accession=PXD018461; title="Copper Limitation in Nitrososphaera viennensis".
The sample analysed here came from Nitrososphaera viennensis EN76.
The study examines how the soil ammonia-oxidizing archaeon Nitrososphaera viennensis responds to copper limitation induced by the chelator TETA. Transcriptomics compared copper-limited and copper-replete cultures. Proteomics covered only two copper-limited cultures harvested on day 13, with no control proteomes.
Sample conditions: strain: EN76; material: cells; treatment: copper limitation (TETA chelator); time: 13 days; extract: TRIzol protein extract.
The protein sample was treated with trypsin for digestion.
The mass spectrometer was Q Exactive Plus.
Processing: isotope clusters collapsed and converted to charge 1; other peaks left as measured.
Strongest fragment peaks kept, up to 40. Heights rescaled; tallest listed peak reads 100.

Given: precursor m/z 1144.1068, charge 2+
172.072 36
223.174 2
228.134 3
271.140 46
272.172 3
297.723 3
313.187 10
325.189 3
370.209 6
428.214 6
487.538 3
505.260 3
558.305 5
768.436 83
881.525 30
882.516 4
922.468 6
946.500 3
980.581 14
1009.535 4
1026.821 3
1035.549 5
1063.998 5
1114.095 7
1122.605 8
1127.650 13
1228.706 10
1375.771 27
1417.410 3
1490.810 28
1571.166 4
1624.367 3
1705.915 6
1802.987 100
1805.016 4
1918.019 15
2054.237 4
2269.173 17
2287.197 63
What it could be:
1. [+43.0058]-QVVDPSKDFTFVLPIGASAPR - 90%
Modified residues: carbamylation on the N-terminus | Formula: C104H163N27O31 | Precursor error: -0.8 ppm | Matched intensity: 84% | Bond coverage: 14 of 20 | From protein: Uncharacterized protein (NVIE_016740, A0A060HS03) | Taxon: Nitrososphaera viennensis
Identified fragments:
mz,ion
272.172,y2+
558.305,y6+
768.436,y8+
881.525,y9+
980.581,y10+
1127.650,y11+
1228.706,y12+
1375.771,y13+
1490.810,y14+
1705.915,y16+
1802.987,y17+
1918.019,y18+
172.072,b1+
271.140,b2+
370.209,b3+
2287.197,precursor+
313.187,PSK internal
428.214,DPSK internal